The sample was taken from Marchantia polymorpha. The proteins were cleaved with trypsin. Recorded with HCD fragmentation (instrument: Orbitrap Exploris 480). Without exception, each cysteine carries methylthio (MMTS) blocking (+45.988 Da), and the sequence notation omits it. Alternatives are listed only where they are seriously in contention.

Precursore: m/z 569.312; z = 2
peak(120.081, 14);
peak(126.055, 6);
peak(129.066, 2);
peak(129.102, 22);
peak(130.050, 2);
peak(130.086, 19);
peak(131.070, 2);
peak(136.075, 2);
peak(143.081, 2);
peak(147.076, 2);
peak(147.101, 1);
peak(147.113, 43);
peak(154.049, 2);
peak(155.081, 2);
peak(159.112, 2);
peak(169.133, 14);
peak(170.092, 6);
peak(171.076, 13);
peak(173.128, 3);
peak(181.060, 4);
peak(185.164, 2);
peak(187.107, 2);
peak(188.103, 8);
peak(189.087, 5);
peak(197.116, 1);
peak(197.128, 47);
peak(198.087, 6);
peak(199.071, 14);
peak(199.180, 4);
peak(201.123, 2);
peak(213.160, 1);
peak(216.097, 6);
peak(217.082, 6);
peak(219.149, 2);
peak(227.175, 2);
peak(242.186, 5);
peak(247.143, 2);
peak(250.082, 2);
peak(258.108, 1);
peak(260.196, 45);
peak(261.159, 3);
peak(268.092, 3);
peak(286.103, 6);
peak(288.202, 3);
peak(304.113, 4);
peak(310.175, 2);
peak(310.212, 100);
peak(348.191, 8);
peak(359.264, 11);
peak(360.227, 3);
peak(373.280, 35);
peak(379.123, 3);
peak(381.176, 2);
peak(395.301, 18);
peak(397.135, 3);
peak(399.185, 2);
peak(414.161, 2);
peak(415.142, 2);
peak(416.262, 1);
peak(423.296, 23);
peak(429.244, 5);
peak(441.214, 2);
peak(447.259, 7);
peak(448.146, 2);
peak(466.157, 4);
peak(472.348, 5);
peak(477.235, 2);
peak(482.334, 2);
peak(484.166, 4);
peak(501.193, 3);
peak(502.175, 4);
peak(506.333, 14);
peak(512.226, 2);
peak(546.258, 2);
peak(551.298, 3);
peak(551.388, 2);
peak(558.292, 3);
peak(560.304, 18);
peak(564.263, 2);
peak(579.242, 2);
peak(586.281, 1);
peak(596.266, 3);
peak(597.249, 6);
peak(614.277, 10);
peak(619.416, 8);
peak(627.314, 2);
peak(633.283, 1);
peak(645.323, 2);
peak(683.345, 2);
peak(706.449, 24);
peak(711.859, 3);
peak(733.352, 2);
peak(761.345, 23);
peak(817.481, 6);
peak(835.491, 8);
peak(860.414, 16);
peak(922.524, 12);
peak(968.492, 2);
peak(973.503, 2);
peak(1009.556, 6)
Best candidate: QSSESLFVIK
Confidence: secure, 99%
Modified residues: none | Explained intensity: 64% | Cleavages seen: 9 of 9 | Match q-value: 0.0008 | Protein match: Eukaryotic translation initiation factor 3 subunit I (AXG93_4022s1010, A0A176VZ51)
Peak annotations: 147.11 [y1] | 260.20 [y2] | 359.26 [y3] | 506.33 [y4] | 619.42 [y5] | 310.21 [y5(2+)] | 706.45 [y6] | 835.49 [y7] | 922.52 [y8] | 1009.56 [y9] | 216.10 [b2] | 129.10 [y1-H2O] | 130.09 [y1-NH3] | 242.19 [y2-H2O] | 817.48 [y7-H2O] | 198.09 [b2-H2O] | 199.07 [b2-NH3] | 286.10 [b3-NH3] | 414.16 [b4-H2O] | 415.14 [b4-NH3] | 501.19 [b5-H2O] | 502.18 [b5-NH3] | 614.28 [b6-H2O] | 761.35 [b7-H2O] | 860.41 [b8-H2O] | 973.50 [b9-H2O] | 188.10 [a2] | 560.30 [precursor-H2O(2+)] | 173.13 [int. SL-CO] | 185.16 [int. VI-CO] | 189.09 [int. SE-CO] | 201.12 [int. SL] | 213.16 [int. VI] | 217.08 [int. SE] | 219.15 [int. FV-CO] | 247.14 [int. FV] | 261.16 [int. LF] | 304.11 [int. SSE] | 348.19 [int. SLF] | 360.23 [int. LFV] | 447.26 [int. SLFV] | 477.24 [int. ESLF] | 120.08 [F immonium]